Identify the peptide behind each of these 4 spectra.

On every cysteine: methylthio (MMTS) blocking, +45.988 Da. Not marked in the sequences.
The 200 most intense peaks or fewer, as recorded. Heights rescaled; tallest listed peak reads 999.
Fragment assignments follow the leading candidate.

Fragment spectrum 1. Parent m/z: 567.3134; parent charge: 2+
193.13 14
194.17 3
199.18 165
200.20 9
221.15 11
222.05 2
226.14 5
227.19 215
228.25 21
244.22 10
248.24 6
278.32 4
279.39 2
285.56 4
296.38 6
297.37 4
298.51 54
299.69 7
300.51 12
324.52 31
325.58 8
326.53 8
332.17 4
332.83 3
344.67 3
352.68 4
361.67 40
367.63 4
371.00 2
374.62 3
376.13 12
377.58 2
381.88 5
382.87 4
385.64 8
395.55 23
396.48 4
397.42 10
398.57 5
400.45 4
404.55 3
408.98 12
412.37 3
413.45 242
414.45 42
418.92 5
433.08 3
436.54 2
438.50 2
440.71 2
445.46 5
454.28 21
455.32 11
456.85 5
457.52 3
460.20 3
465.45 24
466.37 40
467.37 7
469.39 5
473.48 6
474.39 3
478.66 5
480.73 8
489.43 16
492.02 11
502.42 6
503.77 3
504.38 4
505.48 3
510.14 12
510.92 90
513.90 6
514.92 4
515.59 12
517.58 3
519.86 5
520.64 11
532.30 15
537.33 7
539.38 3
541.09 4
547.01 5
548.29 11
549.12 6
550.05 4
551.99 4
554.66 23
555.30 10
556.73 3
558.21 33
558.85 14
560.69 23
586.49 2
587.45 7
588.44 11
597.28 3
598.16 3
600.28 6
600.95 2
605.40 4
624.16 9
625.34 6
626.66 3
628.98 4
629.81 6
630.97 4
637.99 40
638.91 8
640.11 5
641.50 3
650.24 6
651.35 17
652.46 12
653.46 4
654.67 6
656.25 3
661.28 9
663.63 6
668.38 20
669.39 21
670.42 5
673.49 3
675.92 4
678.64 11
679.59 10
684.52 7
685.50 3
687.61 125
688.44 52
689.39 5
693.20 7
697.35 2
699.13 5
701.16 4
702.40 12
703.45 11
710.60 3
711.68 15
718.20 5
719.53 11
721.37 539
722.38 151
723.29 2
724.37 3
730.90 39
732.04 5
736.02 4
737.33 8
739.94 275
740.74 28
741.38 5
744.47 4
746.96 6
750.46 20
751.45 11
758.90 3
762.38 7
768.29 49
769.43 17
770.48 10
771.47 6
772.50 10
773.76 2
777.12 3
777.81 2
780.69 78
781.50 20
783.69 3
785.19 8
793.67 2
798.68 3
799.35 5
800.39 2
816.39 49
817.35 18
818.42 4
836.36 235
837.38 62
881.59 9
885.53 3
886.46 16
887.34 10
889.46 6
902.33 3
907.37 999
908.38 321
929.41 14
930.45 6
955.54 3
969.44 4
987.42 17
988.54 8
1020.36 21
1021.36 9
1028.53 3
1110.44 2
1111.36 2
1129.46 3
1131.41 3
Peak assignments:
mz,ion
466.37,y4+
721.37,y7+
836.36,y8+
907.37,y9+
454.28,y9++
1020.36,y10+
510.92,y10++
227.19,b2+
413.45,b4+
199.18,a2+
414.45,b4+ isotope
467.37,y4+ isotope
722.38,y7+ isotope
837.38,y8+ isotope
908.38,y9+ isotope
1021.36,y10+ isotope
Possible peptides:
- LLADPSAAFTK, probability 99%
Mass error: -0.5 ppm; Explained intensity: 60%; Protein match: Peroxiredoxin-5 (BEMITA_LOCUS13945, A0A9P0AQ96); Order not shown by the fragments: P5-A7, A8-K11

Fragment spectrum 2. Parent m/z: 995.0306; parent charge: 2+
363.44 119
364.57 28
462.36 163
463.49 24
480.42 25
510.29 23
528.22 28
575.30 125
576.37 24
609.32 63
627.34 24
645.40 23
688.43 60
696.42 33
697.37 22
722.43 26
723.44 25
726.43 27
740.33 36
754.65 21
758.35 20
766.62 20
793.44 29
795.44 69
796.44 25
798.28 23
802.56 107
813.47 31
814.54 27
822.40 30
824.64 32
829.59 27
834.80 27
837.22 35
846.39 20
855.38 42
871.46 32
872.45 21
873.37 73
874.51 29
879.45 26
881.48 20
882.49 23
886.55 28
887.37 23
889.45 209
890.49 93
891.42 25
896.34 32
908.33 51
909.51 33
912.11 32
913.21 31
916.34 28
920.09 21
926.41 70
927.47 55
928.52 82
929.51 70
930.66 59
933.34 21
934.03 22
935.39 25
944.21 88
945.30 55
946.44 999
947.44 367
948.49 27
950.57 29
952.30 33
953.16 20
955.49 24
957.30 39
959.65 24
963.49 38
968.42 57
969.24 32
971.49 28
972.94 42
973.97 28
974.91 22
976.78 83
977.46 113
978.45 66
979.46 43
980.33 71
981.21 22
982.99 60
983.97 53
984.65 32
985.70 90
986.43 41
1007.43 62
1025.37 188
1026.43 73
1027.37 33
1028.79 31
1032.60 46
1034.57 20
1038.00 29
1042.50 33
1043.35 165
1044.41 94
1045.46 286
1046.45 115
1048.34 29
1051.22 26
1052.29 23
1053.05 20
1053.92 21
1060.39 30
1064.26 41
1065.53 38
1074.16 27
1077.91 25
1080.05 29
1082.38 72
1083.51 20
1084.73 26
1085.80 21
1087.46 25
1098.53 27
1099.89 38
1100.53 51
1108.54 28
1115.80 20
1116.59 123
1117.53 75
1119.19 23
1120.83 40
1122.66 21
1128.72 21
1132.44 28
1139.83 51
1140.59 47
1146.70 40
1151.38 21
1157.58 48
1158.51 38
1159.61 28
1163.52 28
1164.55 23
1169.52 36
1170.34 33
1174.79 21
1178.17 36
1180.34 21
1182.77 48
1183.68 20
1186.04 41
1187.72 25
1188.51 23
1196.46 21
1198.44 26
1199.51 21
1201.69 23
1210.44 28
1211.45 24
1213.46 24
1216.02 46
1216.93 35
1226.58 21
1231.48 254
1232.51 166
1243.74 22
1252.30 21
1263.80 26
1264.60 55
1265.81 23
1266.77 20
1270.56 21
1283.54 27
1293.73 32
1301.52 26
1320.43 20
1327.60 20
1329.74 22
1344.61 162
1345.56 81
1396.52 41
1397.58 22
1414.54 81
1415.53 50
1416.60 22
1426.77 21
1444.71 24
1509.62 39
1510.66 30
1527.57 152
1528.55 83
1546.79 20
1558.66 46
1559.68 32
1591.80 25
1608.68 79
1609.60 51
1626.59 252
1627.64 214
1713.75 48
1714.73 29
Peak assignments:
mz,ion
462.36,y4+
575.30,y5+
688.43,y6+
802.56,y7+
889.45,y8+
946.44,y9+
1045.46,y10+
1116.59,y11+
1231.48,y12+
1344.61,y13+
758.35,b7+
873.37,b8+
944.21,b9+
1043.35,b10+
1100.53,b11+
1301.52,b13+
1414.54,b14+
1527.57,b15+
1626.59,b16+
1713.75,b17+
928.52,y9-H2O+
528.22,b5-H2O+
740.33,b7-H2O+
855.38,b8-H2O+
1025.37,b10-H2O+
1082.38,b11-H2O+
1283.54,b13-H2O+
985.70,parent-H2O++
463.49,y4+ isotope
576.37,y5+ isotope
874.51,b8+ isotope
890.49,y8+ isotope
945.30,b9+ isotope
947.44,y9+ isotope
1026.43,b10-H2O+ isotope
1044.41,b10+ isotope
1046.45,y10+ isotope
1083.51,b11-H2O+ isotope
1117.53,y11+ isotope
1232.51,y12+ isotope
1345.56,y13+ isotope
1415.53,b14+ isotope
1528.55,b15+ isotope
1627.64,b16+ isotope
1714.73,b17+ isotope
Possible peptides:
- TESIDVLDAVGSNIIVSTR, probability 99%
Mass error: +2.0 ppm; Explained intensity: 52%; Protein match: NADH-ubiquinone oxidoreductase 75 kDa subunit, mitochondrial (BEMITA_LOCUS10417, A0A9P0AHB5); Order not shown by the fragments: T1-V6, T18-R19

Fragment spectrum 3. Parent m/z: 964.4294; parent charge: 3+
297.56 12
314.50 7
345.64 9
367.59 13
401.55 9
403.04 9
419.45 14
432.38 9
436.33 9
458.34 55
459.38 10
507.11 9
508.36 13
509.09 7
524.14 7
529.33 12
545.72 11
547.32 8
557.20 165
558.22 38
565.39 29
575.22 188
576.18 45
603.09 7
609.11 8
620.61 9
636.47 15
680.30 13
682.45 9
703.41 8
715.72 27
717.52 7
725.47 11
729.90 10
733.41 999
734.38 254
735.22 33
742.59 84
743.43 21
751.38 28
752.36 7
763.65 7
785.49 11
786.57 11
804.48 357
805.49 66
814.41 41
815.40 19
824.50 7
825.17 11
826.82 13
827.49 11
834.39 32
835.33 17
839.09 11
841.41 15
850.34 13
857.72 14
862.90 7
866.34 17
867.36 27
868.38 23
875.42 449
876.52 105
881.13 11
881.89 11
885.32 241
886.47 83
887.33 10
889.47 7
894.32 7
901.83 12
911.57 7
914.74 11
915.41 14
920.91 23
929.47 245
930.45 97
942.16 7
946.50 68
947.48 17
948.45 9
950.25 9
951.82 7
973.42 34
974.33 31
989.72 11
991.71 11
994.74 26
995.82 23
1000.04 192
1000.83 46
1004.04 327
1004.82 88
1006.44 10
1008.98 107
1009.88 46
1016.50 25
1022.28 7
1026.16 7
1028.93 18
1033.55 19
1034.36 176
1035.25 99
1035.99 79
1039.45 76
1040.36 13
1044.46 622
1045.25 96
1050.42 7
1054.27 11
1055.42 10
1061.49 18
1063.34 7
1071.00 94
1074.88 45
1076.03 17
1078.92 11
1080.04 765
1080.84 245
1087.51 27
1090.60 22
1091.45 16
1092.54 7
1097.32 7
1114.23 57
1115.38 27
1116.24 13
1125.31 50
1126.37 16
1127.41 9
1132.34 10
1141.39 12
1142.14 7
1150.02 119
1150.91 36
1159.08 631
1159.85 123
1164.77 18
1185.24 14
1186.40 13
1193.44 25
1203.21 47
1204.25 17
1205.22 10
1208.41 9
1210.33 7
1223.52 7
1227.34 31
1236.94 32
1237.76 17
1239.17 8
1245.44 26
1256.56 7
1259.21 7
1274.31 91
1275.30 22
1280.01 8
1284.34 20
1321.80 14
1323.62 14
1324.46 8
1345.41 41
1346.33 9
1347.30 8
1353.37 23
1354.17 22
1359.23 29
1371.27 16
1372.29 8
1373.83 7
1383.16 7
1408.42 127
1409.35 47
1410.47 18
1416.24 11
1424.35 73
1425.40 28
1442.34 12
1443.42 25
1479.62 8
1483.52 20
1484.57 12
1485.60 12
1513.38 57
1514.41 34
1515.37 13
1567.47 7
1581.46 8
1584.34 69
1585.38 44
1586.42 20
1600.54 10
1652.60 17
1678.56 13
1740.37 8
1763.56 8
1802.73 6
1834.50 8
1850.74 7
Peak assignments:
mz,ion
565.39,y5+
733.41,y7+
804.48,y8+
875.42,y9+
946.50,y10+
1090.60,y12+
742.59,y15++
1004.04,y19++
1039.45,y20++
1074.88,y21++
1159.08,y23++
1236.94,y25++
575.22,b6+
814.41,b9+
885.32,b10+
1034.36,b11+
1245.44,b13+
1408.42,b14+
973.42,b19++
1008.98,b20++
1044.46,b21++
1080.04,b22++
1274.31,b26++
1359.23,b28++
1150.02,y23-H2O++
557.20,b6-H2O+
867.36,b10-H2O+
1000.04,b20-H2O++
1071.00,b22-H2O++
929.47,y18++ or y10-NH3+
558.22,b6-H2O+ isotope
576.18,b6+ isotope
734.38,y7+ isotope
805.49,y8+ isotope
815.40,b9+ isotope
876.52,y9+ isotope
886.47,b10+ isotope
947.48,y10+ isotope
1035.25,b11+ isotope
1091.45,y12+ isotope
1409.35,b14+ isotope
Possible peptides:
- SYPAGVPAAACPNYPFCGSAAAPAGYVAR, probability 99%
Mass error: -1.2 ppm; Explained intensity: 69%; Protein match: Cuticle protein CPCFC domain-containing protein (BEMITA_LOCUS13801, A0A9P0F7G8); Order not shown by the fragments: S1-A4, G5-V6, P7-A8, P12-N13, P15-C17, G18-S19, P23-A24, G25-Y26, V27-A28

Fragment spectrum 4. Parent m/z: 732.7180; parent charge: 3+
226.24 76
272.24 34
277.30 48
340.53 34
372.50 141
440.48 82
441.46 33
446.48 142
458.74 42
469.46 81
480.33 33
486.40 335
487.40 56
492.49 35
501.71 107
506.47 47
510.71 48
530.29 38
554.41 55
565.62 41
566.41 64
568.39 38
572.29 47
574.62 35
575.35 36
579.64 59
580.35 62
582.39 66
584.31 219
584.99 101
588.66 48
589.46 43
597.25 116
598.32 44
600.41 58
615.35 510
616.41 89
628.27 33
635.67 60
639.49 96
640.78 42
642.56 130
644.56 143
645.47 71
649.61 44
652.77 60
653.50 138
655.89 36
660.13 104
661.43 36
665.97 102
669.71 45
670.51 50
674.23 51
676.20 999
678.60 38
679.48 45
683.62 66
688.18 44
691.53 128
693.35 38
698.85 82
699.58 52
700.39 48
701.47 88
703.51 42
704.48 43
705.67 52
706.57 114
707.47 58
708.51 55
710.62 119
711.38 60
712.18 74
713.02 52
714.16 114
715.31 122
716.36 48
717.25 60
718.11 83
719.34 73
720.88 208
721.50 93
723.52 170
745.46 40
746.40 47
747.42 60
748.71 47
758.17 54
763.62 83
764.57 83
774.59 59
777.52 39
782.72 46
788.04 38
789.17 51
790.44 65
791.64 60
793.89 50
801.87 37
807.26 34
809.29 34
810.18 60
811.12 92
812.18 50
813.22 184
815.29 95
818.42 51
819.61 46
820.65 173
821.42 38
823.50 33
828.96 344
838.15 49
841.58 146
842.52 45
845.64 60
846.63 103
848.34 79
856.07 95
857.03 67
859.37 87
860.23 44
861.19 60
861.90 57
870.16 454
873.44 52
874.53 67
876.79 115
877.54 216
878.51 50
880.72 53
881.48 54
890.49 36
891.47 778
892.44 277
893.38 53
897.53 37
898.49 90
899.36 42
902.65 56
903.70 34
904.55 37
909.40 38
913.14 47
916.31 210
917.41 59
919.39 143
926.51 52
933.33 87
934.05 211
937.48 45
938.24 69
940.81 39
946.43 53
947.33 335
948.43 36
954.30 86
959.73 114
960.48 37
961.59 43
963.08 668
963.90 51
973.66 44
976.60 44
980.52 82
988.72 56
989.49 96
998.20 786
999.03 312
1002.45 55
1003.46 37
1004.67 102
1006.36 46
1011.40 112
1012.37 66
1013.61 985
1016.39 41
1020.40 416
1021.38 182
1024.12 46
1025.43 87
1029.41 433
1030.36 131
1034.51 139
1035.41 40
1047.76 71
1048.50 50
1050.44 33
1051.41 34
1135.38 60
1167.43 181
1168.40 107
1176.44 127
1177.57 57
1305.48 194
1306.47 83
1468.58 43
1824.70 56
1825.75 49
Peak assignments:
mz,ion
486.40,y4+
615.35,y5+
891.47,y7+
1020.40,y8+
1167.43,y9+
584.31,y9++
691.53,y11++
813.22,y13++
870.16,y14++
963.08,y15++
642.56,y15+++
1013.61,y16++
676.20,y16+++
572.29,b5+
815.29,b7+
916.31,b8+
1029.41,b9+
1176.44,b10+
1305.48,b11+
653.50,b11++
1468.58,b12+
856.07,b14++
1824.70,b15+
1025.43,b17++
597.25,y5-H2O+
1011.40,b9-H2O+
487.40,y4+ isotope
598.32,y5-H2O+ isotope
616.41,y5+ isotope
892.44,y7+ isotope
917.41,b8+ isotope
1012.37,b9-H2O+ isotope
1021.38,y8+ isotope
1030.36,b9+ isotope
1168.40,y9+ isotope
1177.57,b10+ isotope
1306.47,b11+ isotope
1825.75,b15+ isotope
Possible peptides:
- GITWNKDTLFEYLENPKK, probability 99%
Mass error: +2.7 ppm; Explained intensity: 42%; Protein match: Cytochrome c domain-containing protein (BEMITA_LOCUS5035, A0A9P0EZR9); Order not shown by the fragments: G1-I2, K6-D7, P16-K17

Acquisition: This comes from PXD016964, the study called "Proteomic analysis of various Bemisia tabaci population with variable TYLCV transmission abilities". Source species: Bemisia tabaci. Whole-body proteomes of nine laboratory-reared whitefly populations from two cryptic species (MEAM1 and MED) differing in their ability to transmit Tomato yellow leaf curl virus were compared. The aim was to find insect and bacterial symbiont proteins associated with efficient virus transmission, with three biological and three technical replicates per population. The sample: material: whole adult insects; medium: cotton seedlings. For digestion, trypsin was used. Instrument = LTQ Orbitrap Velos. MS2 resolution: low (0.5 m/z tolerance).